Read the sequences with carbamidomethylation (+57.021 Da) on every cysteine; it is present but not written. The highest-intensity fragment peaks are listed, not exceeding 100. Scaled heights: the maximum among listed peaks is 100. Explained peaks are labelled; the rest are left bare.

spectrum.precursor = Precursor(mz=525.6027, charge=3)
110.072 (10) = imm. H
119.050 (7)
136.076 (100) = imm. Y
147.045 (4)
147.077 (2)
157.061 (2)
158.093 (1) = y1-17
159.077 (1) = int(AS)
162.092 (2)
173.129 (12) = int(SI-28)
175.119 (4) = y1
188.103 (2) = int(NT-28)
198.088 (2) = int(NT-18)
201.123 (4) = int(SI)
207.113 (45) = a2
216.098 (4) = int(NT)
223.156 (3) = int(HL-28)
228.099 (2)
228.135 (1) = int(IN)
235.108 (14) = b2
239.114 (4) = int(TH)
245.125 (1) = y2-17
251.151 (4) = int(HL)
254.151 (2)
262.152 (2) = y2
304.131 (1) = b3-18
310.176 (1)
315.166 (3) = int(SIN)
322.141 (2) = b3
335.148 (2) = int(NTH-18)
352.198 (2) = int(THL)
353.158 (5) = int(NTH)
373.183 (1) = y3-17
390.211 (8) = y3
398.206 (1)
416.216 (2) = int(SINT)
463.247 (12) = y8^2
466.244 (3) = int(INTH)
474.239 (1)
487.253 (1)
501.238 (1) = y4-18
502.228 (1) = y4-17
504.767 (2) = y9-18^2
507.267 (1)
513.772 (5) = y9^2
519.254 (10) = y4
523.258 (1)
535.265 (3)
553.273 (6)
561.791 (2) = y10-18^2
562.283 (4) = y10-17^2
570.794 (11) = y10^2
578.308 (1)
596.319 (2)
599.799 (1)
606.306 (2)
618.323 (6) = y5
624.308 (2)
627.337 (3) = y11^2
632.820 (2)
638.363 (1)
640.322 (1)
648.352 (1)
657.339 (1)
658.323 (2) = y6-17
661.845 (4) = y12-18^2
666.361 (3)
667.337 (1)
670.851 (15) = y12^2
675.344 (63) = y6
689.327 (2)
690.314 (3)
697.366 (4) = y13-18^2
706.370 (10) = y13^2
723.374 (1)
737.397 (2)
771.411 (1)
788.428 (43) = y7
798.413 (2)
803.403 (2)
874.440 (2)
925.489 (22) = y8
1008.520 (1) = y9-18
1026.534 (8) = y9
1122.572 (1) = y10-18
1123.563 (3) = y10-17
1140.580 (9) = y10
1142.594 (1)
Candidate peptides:
- YASINTHLGVEQSR, 99%
Error: +0.9 ppm
Bonds covered: 13 of 13
Source protein: non-specific serine/threonine protein kinase (FUG_LOCUS55333, A0A2H3G1G2)
Position in protein: 182-195
Protein's organism: Gibberella zeae
Order not fixed by the main ion series: none

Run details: The sample under study is from Fusarium graminearum. Conditions of this sample: extract: stress granule-enriched fraction. The proteins had been digested by trypsin. Note that the instrument was Q Exactive.